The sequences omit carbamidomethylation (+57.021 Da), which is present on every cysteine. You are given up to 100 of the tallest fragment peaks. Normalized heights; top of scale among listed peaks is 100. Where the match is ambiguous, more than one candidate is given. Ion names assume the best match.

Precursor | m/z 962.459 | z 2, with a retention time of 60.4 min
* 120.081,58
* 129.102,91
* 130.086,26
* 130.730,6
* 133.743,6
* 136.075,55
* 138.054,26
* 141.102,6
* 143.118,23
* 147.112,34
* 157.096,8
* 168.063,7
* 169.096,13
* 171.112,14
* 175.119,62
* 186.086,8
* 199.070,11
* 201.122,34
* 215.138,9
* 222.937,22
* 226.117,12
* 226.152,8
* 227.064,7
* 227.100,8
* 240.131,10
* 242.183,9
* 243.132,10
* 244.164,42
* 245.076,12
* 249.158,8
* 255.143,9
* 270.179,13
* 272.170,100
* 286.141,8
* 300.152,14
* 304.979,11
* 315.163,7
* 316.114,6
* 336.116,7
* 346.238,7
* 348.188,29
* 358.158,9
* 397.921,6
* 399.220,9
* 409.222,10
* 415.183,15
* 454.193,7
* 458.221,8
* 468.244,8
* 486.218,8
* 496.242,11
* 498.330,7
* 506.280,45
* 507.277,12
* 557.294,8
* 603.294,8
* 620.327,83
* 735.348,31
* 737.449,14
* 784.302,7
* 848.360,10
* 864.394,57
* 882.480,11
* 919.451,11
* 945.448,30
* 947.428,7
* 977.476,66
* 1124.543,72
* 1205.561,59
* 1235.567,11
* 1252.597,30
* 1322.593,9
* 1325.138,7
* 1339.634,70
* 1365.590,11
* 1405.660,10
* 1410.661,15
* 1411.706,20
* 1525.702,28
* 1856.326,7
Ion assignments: immonium F = 120.081; a2 = 129.102; internal-GI-CO = 143.118; b2 = 157.096; internal-GI = 171.112; y1 = 175.119; internal-IE-CO = 215.138; internal-ED-H2O = 227.064; a3 = 242.183; internal-IE = 243.132; internal-ED = 245.076; y2-NH3 = 255.143; b3 = 270.179; y2 = 272.170; internal-GIE = 300.152; internal-EDA = 316.114; internal-IED = 358.158; b4 = 399.220; y3 = 409.222; internal-GIED = 415.183; b5-H2O = 496.242; y4 = 506.280; y5-NH3 = 603.294; y5 = 620.327; y6 = 735.348; y7 = 864.394; a9 = 919.451; b9 = 947.428; y8 = 977.476; y9 = 1124.543; y10-NH3 = 1235.567; y10 = 1252.597; y11-NH3 = 1322.593; y11 = 1339.634; y12 = 1410.661; y13 = 1525.702
Peptide: VGIEDASQFIEDNPHPR [0.99]
Formula: C83H126N24O29
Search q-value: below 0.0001
Protein match: WD repeat-containing protein 35 (Wdr35, Q8BND3)

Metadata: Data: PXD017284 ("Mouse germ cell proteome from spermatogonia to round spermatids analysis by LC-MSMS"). Organism(s): Mus musculus. Digestion of the proteins employed trypsin. Acquisition details: instrument Q Exactive HF, fragmentation HCD.